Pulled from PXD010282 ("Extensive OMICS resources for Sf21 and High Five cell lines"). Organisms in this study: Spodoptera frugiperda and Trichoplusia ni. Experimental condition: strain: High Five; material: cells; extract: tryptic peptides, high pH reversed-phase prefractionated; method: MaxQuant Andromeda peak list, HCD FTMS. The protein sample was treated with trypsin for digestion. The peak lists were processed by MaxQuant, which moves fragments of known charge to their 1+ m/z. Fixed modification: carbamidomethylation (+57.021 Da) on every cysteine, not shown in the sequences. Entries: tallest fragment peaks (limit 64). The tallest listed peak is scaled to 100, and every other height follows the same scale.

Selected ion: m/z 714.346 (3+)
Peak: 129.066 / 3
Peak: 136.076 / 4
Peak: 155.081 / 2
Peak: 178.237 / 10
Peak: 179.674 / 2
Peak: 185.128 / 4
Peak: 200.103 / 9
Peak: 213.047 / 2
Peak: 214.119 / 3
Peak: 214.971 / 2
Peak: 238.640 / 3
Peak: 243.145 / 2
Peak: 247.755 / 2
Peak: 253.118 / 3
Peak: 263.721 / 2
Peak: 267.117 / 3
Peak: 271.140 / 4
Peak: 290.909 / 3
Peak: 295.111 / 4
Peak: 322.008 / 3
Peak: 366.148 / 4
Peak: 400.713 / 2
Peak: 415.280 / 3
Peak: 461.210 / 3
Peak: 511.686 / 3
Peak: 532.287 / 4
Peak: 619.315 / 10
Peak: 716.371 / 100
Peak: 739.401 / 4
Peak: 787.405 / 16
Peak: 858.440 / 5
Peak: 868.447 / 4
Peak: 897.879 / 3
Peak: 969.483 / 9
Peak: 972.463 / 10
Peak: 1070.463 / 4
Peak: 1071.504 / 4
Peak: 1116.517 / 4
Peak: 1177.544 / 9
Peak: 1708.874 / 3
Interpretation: GAAASEGPSNEVVNAAPSGSNVR (highly likely, 90%)
Modified residues: none | Molecular formula: C86H141N29O35 | Calculated monoisotopic mass: 2140.0145 Da | Intensity explained: 57% | Bond coverage: 8 of 22 | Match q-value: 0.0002 | From protein: DDB1- and CUL4-associated factor 8 (LOC113497722, A0A7E5VYM7) | Protein positions: 67-89 | Residues whose order the peaks leave open: G1-A2, S5-N14, G19-R23
Fragment matches:
Peak: 129.066 / 3 = b2
Peak: 136.076 / 4 = unassigned
Peak: 155.081 / 2 = internal GP
Peak: 178.237 / 10 = unassigned
Peak: 179.674 / 2 = unassigned
Peak: 185.128 / 4 = unassigned
Peak: 200.103 / 9 = b3
Peak: 213.047 / 2 = unassigned
Peak: 214.119 / 3 = internal VN
Peak: 214.971 / 2 = unassigned
Peak: 238.640 / 3 = unassigned
Peak: 243.145 / 2 = a4
Peak: 247.755 / 2 = unassigned
Peak: 253.118 / 3 = unassigned
Peak: 263.721 / 2 = unassigned
Peak: 267.117 / 3 = unassigned
Peak: 271.140 / 4 = b4
Peak: 290.909 / 3 = unassigned
Peak: 295.111 / 4 = unassigned
Peak: 322.008 / 3 = unassigned
Peak: 366.148 / 4 = unassigned
Peak: 400.713 / 2 = unassigned
Peak: 415.280 / 3 = unassigned
Peak: 461.210 / 3 = unassigned
Peak: 511.686 / 3 = unassigned
Peak: 532.287 / 4 = y5
Peak: 619.315 / 10 = y6
Peak: 716.371 / 100 = y7
Peak: 739.401 / 4 = unassigned
Peak: 787.405 / 16 = y8
Peak: 858.440 / 5 = y9
Peak: 868.447 / 4 = unassigned
Peak: 897.879 / 3 = unassigned
Peak: 969.483 / 9 = unassigned
Peak: 972.463 / 10 = unassigned
Peak: 1070.463 / 4 = unassigned
Peak: 1071.504 / 4 = unassigned
Peak: 1116.517 / 4 = unassigned
Peak: 1177.544 / 9 = unassigned
Peak: 1708.874 / 3 = unassigned